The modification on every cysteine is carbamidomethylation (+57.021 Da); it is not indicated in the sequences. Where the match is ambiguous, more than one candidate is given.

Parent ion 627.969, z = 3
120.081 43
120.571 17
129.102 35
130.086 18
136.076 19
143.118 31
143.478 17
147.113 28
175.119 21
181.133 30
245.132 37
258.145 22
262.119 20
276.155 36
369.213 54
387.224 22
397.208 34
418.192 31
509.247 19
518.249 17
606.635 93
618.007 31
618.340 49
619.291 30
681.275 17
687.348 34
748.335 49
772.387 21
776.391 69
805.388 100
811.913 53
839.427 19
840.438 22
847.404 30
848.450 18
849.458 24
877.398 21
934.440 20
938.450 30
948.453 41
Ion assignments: y1 +K at 147.113 | y2 +E at 276.155 | y5 +DLD at 619.291 | y6 +E at 748.335 | y7 +V at 847.404 | y8 +T at 948.453 | y13^2 at 805.388 | b6^2 at 418.192 | b7 +V at 934.440 | b8^2 +T at 518.249 | y1-H2O at 129.102 | y1-NH3 at 130.086 | y2-H2O at 258.145 | b8-H2O^2 at 509.247 | a2 at 245.132 | parent-CH4SO^3 at 606.635 | Imm-Y at 136.076
Top hit: [Delta:H(2)C(2)]-M[Oxidation]VNYREVTVEDLDEK (90%)
Calculated monoisotopic mass: 1880.8826 Da
Cleavages seen: 8 of 14
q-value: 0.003
Protein: Chromosome condensation protein dpy-27 (dpy-27, P48996)
Residues: 857-871
Stretches of unproven order: M1-V2, N3-E6, D11-D13

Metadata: Sample source (organism): Caenorhabditis elegans. Sample details: treatment: BS3 cross-linking; dose: 0.5 mM BS3; extract: in-gel trypsin digest of cross-linked bands. Digestion enzyme: trypsin. The instrument was Orbitrap Ascend.